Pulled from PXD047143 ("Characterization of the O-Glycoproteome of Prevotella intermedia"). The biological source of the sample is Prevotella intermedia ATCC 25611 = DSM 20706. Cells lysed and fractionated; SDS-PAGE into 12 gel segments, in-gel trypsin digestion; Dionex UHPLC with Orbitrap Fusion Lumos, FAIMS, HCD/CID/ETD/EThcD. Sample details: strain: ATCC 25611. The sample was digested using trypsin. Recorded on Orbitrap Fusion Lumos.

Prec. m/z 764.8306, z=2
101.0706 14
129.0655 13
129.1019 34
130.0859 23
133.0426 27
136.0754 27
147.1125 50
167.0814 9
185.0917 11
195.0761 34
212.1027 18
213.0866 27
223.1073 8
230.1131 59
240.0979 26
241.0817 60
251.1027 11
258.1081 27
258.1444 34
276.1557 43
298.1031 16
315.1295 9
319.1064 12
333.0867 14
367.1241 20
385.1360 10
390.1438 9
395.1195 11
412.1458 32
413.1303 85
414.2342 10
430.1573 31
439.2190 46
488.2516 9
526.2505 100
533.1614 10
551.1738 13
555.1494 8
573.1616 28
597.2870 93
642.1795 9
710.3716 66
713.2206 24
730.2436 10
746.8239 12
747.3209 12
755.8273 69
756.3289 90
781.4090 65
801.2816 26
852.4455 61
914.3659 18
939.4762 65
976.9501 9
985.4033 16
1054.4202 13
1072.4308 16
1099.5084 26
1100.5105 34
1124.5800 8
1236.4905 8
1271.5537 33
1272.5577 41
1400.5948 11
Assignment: QEGDC[Carbamidomethyl]SAALASYEK
Probability: 99%
Mods: carbamidomethylation on C5; Elemental formula: C62H97N17O26S; Error: -2.9 ppm; Share of listed intensity explained: 84%; Bonds covered: 13 of 13; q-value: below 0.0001; Measured neutral mass: 1527.647 Da
Peak annotations: y4 526.2505, y5 597.2870, p-H2O++ M+1 756.3289, b4-NH3 413.1303, p-H2O++ 755.8273, y6 710.3716, y9 939.4762, y7 781.4090, y8 852.4455, b2-NH3 241.0817, a2 230.1131, y1 147.1125, y3 439.2190, y2 276.1557, y12 M+1 1272.5577, y10 M+1 1100.5105, y2-H2O 258.1444, y1-H2O 129.1019, y12 1271.5537, b4-H2O 412.1458, b4 430.1573, b5-NH3 573.1616, imm. Y 136.0754, b2 258.1081, imm. C(cam) 133.0426, b8-H2O 801.2816, y10 1099.5084, b2-H2O 240.0979, y1-NH3 130.0859, b9-H2O 914.3659, b10-H2O 985.4033, b11-H2O 1072.4308, b3-NH3 298.1031, internal GDC[Carbamidomethyl] 333.0867, a1 101.0706, internal C[Carbamidomethyl]SA 319.1064, internal SY 251.1027, y13 1400.5948, b7-H2O 730.2436, internal C[Carbamidomethyl]SAA 390.1438, b3 315.1295, internal SY-CO 223.1073, b12-NH3 1236.4905